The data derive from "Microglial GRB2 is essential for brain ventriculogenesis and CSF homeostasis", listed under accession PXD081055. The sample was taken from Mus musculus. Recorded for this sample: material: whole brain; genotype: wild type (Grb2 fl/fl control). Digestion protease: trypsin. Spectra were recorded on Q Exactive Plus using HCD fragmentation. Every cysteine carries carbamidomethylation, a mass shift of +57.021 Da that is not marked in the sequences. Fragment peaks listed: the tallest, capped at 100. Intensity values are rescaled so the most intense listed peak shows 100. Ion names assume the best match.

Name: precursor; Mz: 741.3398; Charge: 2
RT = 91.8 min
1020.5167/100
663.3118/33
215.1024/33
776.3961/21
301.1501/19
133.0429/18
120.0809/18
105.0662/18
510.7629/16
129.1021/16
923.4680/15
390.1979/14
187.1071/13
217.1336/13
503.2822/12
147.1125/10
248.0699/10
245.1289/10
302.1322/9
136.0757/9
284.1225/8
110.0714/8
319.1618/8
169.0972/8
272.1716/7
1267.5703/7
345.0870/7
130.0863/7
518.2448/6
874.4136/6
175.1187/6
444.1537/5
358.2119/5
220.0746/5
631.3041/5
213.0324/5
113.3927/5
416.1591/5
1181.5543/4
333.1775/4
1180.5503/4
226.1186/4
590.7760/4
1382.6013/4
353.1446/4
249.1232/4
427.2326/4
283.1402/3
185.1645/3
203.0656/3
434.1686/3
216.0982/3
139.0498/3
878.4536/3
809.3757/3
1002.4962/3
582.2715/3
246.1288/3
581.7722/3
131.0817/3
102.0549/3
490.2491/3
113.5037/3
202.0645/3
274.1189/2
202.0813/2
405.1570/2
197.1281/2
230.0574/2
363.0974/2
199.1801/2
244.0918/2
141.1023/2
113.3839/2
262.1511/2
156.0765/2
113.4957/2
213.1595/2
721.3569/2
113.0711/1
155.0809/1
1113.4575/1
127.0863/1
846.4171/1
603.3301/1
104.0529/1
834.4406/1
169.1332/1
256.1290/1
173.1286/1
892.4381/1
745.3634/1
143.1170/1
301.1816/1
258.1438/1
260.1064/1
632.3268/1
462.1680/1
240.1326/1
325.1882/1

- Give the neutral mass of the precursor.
  The neutral mass is 1480.665 Da, from (m/z − 1.00728) × 2.

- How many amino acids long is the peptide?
  A total of 13 residues.

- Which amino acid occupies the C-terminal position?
  K, lysine.

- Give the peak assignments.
  y9 at 1020.5167, y6 at 663.3118, b2 at 215.1024, y7 at 776.3961, immonium C(cam) at 133.0429, immonium F at 120.0809, y9^2 at 510.7629, y1-H2O at 129.1021, y8 at 923.4680, y4 at 390.1979, a2 at 187.1071, PF-CO internal at 217.1336, y5 at 503.2822, y1 at 147.1125, SC internal at 248.0699, PF internal at 245.1289, b3 at 302.1322, b3-H2O at 284.1225, y11 at 1267.5703, DSC-H2O internal at 345.0870, y1-NH3 at 130.0863, CPFI internal at 518.2448, b4-H2O at 444.1537, PFI internal at 358.2119, SC-CO internal at 220.0746, y10 iso1 at 1181.5543, y3 at 333.1775, y10 at 1180.5503, y10^2 at 590.7760, y12 at 1382.6013, DS internal at 203.0656, a4 at 434.1686, y9-H2O at 1002.4962, y10-NH3^2 at 582.2715, y10-H2O^2 at 581.7722, immonium E at 102.0549, CPF internal at 405.1570, SC-H2O internal at 230.0574, DSC internal at 363.0974, GGE internal at 244.0918, y2-H2O at 258.1438, b4 at 462.1680

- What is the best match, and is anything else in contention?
  VDSCPFICLGGEK - 99%

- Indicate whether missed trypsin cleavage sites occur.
  No.

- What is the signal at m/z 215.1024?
  m/z 215.1024 is assigned as b2, that is, the first 2 residues (VD), charge 1+.

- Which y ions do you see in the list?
  y1, y3, y4, y5, y6, y7, y8, y9, y10, y11 and y12.